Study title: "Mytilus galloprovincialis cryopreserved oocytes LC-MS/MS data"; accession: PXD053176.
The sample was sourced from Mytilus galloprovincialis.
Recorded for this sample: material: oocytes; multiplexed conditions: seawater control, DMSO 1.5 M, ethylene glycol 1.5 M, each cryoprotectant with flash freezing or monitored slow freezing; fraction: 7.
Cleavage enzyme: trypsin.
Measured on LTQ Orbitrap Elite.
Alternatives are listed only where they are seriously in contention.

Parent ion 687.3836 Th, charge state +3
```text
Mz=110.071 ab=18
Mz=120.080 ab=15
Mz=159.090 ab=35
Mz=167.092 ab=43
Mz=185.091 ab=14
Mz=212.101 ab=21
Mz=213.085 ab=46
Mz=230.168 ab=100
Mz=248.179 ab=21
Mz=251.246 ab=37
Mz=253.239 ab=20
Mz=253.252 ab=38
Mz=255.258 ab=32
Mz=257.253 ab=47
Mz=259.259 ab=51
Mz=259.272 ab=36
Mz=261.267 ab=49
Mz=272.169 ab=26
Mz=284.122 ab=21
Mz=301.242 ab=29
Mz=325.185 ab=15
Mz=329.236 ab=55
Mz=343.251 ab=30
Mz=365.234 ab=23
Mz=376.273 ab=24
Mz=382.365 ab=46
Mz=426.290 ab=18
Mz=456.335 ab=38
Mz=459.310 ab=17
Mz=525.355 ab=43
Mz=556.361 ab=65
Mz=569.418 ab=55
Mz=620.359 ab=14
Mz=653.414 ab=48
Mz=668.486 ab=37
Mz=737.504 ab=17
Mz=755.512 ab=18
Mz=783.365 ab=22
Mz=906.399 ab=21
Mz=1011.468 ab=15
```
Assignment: [TMT6plex]-IILVSWSPDEAPM[Oxidation]K[TMT6plex]
Probability correct: 99%
Mods: a TMT 6/10/11-plex tag on the N-terminus, oxidation on M13 and a TMT 6/10/11-plex tag on K14 | Monoisotopic mass: 2059.1429 Da | Error: -6.8 ppm | Share of listed intensity explained: 34% | Observed mass: 2059.129 Da | Order taken from the database: W6-A11, P12-M13
Peaks accounted for: [(376.273, "y1"), (620.359, "y3"), (343.251, "b1"), (456.335, "b2"), (569.418, "b3"), (668.486, "b4"), (755.512, "b5"), (459.310, "y2-64"), (556.361, "y3-64"), (737.504, "b5-18"), (159.090, "immonium W"), (230.168, "cleaved tag")]